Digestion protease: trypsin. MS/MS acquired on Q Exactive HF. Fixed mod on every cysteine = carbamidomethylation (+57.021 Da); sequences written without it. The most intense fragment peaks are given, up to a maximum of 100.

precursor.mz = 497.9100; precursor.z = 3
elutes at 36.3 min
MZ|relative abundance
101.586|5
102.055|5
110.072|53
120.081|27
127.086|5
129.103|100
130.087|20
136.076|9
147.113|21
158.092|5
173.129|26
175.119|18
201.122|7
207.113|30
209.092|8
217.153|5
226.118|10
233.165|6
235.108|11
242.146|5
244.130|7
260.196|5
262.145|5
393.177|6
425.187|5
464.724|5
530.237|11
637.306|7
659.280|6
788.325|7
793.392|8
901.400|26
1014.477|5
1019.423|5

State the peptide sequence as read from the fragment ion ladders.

The 3+ precursor at m/z 497.9100 corresponds to a neutral mass of 1490.708 Da.

y-ion ladder, read starting at the C-terminus, from H2O plus a proton (19.018):
y1 147.113: +128.095 = K
y2 262.145: +115.032 = D
y3 393.177: +131.032 = M
y4 530.237: +137.060 = H
y5 659.280: +129.043 = E
y6 788.325: +129.045 = E
y7 901.400: +113.075 = L/I
y8 1014.477: +113.077 = L/I
What remains between the final y ion and the whole peptide (MH+)? 477.24 = an unassigned stretch

Result: <gap 477.24>LLEEHMDK, incomplete where a mass is shown. L = Leu or Ile.

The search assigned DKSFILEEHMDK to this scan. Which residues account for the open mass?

DKSF weighs 477.222, for the gap of 477.24.
Peptide mass: 1490.708 Da (calculated).

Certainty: 0.99
Annotation: {"147.113": "y(1)", "262.145": "y(2)", "393.177": "y(3)", "530.237": "y(4)", "659.280": "y(5)", "788.325": "y(6)", "901.400": "y(7)", "1014.477": "y(8)", "244.130": "b(2)", "129.103": "y(1)-H2O", "130.087": "y(1)-NH3", "226.118": "b(2)-H2O", "207.113": "internal SF-CO", "235.108": "internal SF", "102.055": "imm E", "110.072": "imm H", "120.081": "imm F"}